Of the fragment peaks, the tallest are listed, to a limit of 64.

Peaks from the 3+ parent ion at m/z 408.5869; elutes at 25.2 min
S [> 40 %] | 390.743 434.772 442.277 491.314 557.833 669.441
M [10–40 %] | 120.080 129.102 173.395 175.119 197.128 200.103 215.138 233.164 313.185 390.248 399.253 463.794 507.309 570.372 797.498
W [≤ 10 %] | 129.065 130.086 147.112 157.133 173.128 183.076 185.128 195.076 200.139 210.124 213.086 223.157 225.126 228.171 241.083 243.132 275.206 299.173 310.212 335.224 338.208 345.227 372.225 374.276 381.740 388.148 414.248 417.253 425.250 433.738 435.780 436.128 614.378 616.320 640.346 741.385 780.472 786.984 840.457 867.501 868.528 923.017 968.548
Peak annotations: 175.12 (y1); 345.23 (y3); 442.28 (y4); 570.37 (y5); 669.44 (y6); 335.22 (y6++); 797.50 (y7); 399.25 (y7++); 868.53 (y8); 434.77 (y8++); 491.31 (y9++); 243.13 (b2); 425.25 (y4-NH3); 780.47 (y7-NH3); 390.74 (y7-NH3++); 225.13 (b2-H2O); 338.21 (b3-H2O); 215.14 (a2); 157.13 (LA-CO internal); 185.13 (LA internal); 200.10 (AQ internal); 228.17 (VK internal); 299.17 (AQV internal); 313.19 (LAQ internal)
Hits: {"ELLAQVKPGIR": "99%"}
Mods: none
Chemical formula: C55H98N16O15
Precursor mass error: -0.7 ppm
Bonds covered: 8 of 10
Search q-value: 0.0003
Observed mass: 1222.739 Da
Order not shown by the fragments: E1-L2, G9-I10

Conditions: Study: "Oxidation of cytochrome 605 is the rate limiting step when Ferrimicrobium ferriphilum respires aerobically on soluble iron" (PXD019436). Organism of origin: Ferrimicrobium acidiphilum DSM 19497. Experimental condition: run type: fraction series; strain: DSM 19497; material: cells; fraction: basic reverse phase fraction 09. Protease: trypsin. Acquisition: HCD on Orbitrap Fusion.